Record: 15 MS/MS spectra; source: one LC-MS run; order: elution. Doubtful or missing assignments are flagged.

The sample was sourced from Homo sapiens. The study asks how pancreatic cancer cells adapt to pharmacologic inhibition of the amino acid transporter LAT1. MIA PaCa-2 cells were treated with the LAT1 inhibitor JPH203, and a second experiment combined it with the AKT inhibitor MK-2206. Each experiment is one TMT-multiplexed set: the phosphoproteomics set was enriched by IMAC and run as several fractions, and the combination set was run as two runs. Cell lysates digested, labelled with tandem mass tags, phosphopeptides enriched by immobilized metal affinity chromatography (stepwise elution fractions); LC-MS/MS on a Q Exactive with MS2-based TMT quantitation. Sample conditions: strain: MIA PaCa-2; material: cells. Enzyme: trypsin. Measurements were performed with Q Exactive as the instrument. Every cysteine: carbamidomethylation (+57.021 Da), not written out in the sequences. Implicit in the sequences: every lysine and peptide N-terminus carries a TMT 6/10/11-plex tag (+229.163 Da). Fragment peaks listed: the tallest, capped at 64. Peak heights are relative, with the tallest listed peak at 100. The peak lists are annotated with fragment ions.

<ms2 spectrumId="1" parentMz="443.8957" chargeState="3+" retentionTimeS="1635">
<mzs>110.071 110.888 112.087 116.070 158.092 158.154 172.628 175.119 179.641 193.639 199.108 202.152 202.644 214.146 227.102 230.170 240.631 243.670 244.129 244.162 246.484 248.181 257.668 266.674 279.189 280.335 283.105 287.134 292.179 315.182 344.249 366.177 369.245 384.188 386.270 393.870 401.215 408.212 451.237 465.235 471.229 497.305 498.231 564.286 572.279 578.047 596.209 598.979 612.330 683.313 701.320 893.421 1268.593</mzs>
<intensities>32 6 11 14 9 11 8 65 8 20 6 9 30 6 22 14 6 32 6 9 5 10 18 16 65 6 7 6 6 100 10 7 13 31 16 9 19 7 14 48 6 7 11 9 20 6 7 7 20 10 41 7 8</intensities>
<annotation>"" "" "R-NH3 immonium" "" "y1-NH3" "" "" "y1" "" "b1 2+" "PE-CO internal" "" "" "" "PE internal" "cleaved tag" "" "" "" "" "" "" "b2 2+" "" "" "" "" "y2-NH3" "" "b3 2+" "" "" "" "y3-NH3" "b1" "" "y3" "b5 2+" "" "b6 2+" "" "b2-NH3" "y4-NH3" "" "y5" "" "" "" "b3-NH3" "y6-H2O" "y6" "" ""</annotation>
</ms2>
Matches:
#1 RQN(deam)EGNPER - 0.99

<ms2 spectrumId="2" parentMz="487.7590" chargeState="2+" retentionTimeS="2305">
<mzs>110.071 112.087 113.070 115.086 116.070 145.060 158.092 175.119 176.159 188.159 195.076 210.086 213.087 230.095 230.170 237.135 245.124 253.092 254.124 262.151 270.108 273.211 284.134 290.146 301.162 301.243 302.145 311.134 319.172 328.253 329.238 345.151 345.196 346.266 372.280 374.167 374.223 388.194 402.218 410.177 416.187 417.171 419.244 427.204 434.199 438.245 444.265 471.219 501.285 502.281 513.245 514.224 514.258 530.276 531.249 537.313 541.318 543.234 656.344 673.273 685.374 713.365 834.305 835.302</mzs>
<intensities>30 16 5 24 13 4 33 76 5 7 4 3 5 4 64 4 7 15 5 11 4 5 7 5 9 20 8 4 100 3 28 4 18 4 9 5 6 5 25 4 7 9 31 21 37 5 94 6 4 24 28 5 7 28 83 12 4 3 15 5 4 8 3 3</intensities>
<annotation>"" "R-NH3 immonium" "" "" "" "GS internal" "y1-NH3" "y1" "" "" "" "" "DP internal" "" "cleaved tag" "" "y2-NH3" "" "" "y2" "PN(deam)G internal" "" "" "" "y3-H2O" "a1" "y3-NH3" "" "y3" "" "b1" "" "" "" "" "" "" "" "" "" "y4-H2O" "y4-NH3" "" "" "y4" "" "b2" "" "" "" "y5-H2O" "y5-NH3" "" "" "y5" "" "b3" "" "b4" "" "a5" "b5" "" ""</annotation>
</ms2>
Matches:
#1 VDPN(deam)GSR - 0.99

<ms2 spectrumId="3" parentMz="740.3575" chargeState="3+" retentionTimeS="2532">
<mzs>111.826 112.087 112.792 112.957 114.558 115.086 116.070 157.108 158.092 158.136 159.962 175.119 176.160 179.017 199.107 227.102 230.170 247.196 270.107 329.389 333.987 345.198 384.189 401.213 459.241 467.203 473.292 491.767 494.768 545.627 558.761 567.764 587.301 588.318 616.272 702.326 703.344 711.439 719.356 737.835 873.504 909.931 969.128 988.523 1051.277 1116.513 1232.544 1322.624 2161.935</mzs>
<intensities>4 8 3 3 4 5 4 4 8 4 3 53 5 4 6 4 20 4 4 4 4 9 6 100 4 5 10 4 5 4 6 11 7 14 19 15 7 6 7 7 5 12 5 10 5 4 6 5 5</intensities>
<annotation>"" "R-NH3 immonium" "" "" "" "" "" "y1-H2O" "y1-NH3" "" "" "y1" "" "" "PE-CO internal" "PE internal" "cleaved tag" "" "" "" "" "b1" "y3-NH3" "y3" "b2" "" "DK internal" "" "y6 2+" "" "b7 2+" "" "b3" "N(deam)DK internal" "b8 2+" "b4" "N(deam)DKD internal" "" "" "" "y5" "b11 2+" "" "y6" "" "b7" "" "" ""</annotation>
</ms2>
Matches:
#1 DNQDREEN(deam)DKDPER - 0.90

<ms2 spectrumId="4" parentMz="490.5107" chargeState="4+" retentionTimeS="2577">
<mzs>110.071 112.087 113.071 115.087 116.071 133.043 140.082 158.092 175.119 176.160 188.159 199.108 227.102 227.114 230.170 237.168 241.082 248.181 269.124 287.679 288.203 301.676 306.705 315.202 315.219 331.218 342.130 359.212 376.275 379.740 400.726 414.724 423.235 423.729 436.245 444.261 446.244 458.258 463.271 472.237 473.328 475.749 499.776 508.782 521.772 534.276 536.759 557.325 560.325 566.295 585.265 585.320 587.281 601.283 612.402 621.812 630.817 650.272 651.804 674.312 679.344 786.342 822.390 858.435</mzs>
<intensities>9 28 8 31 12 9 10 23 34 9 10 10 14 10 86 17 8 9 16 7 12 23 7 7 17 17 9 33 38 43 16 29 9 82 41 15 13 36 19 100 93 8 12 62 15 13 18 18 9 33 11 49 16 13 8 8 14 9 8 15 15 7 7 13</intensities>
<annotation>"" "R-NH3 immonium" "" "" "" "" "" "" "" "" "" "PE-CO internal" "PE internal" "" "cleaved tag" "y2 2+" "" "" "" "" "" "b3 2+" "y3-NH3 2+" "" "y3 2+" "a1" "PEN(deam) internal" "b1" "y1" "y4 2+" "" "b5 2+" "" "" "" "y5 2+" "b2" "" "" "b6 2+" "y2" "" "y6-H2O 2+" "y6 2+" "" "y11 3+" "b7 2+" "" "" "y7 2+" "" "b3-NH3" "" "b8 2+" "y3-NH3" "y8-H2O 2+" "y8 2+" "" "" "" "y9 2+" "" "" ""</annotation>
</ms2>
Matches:
#1 ESRPEN(deam)EEERPK - 0.99

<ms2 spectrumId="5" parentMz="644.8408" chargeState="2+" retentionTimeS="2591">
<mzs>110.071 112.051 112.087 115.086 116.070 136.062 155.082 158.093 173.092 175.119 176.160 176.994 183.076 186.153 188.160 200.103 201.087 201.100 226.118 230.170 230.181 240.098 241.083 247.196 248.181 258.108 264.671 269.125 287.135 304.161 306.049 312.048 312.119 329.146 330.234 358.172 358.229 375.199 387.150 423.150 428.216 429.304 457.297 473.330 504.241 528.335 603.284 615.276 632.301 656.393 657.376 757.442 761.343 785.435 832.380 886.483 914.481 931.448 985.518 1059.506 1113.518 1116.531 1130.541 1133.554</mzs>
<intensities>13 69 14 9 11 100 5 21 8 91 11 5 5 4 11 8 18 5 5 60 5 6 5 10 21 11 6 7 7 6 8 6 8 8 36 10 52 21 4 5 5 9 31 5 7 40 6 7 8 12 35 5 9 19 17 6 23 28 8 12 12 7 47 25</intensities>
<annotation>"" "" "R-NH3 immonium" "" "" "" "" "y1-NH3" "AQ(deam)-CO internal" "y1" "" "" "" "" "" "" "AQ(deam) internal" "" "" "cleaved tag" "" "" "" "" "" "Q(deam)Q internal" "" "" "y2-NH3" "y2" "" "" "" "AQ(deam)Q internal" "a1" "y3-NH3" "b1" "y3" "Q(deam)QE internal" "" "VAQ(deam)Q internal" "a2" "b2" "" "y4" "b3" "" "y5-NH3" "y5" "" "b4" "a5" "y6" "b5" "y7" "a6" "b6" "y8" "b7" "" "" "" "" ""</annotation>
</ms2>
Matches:
#1 QVAQ(deam)QEAER - 0.95
#2 QVAQQ(deam)EAER - 0.05
Same sequence; the site is what is uncertain.

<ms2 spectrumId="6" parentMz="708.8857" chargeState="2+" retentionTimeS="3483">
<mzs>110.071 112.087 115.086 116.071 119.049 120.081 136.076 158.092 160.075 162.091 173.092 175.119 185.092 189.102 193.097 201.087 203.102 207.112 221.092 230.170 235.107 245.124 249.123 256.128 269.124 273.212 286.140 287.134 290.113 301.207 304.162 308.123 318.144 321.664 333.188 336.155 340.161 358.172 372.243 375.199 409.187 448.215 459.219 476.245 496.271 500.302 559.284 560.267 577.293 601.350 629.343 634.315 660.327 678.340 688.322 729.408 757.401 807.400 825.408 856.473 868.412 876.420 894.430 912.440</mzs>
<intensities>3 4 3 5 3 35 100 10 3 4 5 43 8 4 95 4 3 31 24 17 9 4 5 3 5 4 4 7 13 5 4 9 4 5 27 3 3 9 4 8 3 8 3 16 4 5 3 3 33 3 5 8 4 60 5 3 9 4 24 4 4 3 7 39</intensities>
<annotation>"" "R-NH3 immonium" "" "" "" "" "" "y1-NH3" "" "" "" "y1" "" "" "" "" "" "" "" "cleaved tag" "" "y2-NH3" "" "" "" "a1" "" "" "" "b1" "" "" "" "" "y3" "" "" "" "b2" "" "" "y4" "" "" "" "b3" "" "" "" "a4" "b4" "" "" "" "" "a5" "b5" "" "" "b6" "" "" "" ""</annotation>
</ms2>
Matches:
#1 AAQEQVLN(deam)ASR - 0.99

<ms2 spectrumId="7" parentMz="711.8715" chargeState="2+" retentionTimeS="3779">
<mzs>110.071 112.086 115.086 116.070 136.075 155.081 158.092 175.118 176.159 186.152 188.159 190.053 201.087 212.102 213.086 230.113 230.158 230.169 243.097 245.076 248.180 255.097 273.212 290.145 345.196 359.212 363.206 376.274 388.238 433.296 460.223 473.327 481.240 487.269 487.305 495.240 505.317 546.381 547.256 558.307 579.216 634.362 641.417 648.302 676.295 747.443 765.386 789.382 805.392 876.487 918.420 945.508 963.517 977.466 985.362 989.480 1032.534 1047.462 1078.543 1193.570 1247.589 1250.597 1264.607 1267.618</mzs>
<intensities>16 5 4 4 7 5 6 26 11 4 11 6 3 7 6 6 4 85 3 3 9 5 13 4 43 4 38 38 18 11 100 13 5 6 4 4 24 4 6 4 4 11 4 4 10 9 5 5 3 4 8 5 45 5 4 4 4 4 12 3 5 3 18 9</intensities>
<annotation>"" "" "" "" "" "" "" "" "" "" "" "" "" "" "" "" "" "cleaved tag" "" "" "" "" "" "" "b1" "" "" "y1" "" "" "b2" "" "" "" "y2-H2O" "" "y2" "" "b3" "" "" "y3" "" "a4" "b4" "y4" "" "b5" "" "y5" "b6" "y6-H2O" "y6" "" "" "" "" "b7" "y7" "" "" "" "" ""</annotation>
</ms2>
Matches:
#1 DN(deam)SELEEK - 0.99

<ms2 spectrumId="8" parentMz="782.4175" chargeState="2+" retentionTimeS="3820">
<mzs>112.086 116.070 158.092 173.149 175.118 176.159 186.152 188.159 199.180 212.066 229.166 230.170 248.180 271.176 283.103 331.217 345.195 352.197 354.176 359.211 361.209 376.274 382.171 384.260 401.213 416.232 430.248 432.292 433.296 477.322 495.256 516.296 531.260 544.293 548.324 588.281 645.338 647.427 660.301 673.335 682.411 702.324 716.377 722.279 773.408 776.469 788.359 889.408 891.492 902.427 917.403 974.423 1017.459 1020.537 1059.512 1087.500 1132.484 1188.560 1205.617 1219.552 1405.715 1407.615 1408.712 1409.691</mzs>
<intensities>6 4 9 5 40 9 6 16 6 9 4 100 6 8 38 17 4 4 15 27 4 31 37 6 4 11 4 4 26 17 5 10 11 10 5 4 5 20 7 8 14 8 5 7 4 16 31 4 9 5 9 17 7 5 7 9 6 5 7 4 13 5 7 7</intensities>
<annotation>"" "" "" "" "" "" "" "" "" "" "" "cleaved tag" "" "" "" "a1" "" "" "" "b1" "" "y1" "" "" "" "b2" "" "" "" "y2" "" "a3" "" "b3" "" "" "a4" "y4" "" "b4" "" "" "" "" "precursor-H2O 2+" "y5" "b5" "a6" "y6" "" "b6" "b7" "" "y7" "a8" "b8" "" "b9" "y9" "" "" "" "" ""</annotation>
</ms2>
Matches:
#1 EGQEDQ(deam)GLTK - 0.99

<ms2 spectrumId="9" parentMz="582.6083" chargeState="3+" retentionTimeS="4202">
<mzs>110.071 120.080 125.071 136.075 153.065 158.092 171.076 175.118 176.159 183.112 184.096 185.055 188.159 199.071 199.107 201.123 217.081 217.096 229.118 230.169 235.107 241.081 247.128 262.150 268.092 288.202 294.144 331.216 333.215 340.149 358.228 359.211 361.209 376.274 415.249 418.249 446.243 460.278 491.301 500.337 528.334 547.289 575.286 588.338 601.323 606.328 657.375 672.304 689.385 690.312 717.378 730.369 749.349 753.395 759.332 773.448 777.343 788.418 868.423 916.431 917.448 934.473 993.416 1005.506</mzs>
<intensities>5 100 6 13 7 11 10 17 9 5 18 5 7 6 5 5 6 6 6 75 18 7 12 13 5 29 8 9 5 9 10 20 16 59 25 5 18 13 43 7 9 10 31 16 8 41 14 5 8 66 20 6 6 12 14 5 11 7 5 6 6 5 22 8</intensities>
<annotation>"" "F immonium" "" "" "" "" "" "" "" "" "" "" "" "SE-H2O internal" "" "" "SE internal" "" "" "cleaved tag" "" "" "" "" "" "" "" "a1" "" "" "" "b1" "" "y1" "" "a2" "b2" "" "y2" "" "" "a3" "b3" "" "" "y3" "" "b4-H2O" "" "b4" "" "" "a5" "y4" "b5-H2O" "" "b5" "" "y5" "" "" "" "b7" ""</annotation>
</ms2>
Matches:
#1 ESEDSTDFN(deam)DK - 0.99

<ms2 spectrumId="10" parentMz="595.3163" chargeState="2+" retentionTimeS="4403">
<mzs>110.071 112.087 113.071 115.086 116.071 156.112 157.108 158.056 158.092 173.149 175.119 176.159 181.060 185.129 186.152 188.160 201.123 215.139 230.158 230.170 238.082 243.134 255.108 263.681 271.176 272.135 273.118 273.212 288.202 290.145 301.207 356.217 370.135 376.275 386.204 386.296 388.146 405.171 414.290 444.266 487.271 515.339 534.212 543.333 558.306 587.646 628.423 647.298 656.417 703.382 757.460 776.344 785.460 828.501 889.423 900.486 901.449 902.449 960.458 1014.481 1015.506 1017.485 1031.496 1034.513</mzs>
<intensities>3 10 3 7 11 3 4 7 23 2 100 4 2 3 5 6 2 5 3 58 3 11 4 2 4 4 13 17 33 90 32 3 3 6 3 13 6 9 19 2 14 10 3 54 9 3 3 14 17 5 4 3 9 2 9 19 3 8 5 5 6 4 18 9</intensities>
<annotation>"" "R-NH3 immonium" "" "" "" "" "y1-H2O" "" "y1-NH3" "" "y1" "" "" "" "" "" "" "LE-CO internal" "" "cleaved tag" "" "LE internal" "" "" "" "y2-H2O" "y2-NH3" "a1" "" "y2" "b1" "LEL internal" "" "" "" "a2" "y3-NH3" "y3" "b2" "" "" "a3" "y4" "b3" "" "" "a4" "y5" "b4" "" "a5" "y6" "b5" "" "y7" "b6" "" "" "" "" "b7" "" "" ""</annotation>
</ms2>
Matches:
#1 ALELEN(deam)DR - 0.99

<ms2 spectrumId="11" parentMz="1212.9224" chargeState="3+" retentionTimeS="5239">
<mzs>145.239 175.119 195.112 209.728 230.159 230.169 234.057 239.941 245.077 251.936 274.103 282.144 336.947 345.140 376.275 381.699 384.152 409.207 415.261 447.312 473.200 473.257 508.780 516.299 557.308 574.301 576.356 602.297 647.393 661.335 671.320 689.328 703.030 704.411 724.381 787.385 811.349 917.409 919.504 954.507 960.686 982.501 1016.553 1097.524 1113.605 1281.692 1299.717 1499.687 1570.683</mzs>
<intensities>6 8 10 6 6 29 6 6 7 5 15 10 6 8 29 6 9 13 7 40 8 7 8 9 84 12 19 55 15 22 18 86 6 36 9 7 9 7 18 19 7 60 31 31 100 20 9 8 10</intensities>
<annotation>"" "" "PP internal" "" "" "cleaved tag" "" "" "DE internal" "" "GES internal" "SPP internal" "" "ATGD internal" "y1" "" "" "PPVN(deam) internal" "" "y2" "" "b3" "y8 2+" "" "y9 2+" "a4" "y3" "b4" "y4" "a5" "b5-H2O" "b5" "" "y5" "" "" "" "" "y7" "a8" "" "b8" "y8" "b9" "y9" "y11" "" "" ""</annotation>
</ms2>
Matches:
#1 GEGESPPVN(deam)GTDEAAGATGDAIEPAPPSQGAEAK - 0.90

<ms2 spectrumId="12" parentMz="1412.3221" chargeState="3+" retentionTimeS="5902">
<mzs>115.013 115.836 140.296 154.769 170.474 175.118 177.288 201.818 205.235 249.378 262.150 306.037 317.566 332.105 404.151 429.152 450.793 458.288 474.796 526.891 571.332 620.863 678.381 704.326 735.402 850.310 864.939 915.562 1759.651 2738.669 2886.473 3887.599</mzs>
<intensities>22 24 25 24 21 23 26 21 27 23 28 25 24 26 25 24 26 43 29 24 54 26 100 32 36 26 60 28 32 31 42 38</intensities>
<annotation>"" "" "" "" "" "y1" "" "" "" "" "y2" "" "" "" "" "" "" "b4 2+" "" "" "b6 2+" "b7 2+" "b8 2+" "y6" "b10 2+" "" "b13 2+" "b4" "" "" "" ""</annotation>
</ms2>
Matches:
#1 AKQEPEVN(deam)GGSGDAVPSGNEVSENMEEEAENQAESR via the M+1 peak - 0.90

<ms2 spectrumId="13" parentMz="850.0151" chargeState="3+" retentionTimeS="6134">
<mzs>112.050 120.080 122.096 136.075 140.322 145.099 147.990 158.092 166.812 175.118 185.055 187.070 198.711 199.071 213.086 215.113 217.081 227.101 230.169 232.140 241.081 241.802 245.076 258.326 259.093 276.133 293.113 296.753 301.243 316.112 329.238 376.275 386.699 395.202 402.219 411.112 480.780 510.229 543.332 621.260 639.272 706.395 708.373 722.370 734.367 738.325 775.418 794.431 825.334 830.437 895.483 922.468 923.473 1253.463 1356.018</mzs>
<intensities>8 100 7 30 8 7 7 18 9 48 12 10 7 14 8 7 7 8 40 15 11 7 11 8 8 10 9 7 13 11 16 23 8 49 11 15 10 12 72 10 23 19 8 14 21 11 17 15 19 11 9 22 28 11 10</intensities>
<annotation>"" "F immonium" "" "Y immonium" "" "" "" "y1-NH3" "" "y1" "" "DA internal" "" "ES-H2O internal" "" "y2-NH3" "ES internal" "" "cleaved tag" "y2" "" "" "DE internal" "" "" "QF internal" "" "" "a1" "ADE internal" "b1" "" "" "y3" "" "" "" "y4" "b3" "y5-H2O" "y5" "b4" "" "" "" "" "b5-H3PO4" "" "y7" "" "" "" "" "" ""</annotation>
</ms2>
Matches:
#1 VVDYS(ph)QFQESDDADEDYGR via the M+1 peak - 0.50
#2 VVDYS(ph)QFQ(deam)ESDDADEDYGR - 0.20
#3 VVDYSQFQES(ph)DDADEDYGR via the M+1 peak - 0.15
#4 VVDYS(ph)Q(deam)FQESDDADEDYGR - 0.15

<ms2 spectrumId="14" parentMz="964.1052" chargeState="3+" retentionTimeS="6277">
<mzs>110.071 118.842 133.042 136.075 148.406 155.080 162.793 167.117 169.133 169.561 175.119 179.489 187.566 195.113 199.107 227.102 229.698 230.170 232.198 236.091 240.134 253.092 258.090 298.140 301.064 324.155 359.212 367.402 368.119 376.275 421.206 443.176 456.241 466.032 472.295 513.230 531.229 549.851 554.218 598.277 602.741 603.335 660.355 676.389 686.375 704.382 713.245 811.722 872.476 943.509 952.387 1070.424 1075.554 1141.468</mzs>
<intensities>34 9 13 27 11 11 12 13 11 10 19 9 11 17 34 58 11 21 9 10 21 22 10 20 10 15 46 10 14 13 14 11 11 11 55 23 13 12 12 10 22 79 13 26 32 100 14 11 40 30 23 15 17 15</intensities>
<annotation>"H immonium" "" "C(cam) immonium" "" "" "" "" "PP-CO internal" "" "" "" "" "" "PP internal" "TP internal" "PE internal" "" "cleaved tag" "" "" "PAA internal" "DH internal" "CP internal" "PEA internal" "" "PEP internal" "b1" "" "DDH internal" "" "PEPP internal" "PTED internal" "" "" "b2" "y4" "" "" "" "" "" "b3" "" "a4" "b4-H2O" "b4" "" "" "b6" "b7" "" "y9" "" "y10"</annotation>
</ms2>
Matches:
#1 ELMTPAACPEPPPEAPTEDDHDEL - 0.90

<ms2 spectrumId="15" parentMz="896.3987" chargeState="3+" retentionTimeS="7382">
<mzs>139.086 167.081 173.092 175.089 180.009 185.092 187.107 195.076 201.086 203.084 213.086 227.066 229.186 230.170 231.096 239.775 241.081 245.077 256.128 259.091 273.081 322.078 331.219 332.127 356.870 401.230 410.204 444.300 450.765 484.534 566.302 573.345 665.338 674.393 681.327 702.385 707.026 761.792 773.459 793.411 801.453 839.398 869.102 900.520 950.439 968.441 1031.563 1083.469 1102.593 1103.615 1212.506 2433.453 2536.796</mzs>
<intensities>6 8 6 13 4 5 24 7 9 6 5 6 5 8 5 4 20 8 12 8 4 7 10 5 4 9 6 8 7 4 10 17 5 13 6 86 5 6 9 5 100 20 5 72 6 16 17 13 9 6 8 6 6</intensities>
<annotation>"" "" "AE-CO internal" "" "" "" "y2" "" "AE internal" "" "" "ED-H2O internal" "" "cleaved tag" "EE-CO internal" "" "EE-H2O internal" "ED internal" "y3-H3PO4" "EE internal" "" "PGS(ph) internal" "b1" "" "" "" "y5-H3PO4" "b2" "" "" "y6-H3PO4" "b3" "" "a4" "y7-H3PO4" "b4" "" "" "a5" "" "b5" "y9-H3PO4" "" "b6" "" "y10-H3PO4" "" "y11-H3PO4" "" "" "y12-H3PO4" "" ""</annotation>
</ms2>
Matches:
#1 TLEEVVM(ox)AEEEDEGTDRPGS(ph)PA via the M+1 peak - 0.99